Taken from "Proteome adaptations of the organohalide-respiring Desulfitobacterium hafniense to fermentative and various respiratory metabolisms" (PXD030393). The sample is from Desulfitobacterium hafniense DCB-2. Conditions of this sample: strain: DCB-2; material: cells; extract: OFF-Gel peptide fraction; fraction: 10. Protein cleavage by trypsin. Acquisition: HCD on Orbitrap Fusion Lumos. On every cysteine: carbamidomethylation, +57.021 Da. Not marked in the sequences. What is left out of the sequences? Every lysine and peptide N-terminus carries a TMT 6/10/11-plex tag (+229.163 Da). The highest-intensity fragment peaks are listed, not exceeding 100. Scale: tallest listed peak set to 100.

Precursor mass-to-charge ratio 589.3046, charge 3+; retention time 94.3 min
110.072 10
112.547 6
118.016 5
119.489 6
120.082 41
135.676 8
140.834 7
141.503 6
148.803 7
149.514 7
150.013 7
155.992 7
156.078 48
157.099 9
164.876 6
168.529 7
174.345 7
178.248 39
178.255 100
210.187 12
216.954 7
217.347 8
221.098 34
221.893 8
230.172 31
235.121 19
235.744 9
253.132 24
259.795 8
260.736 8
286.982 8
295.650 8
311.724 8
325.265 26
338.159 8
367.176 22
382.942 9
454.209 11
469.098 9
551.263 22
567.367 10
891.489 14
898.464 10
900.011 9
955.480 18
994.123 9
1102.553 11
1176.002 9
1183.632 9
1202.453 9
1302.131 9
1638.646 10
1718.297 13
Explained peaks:
156.078: y1
367.176: y3
454.209: y4
551.263: y5
898.464: b6
955.480: b7
1102.553: b8
891.489: b7-CH4SO
110.072: imm. H
120.082: imm. F
230.172: tag ion
Top hit: M(ox)YTLGSGFIPSPNH (fairly confident, 95%); or M(ox)YTLGSGFIPSNPH (doubtful, 5%)
The order of two neighbouring residues is in doubt.
Calculated mass: 1764.8708 Da
Matched intensity: 31%
Source protein: tryptophan synthase (Dhaf_0861, B8FX38)
Protein's organism: Desulfitobacterium hafniense
Neutral mass: 1764.892 Da
Cleavage: one end was not made by the enzyme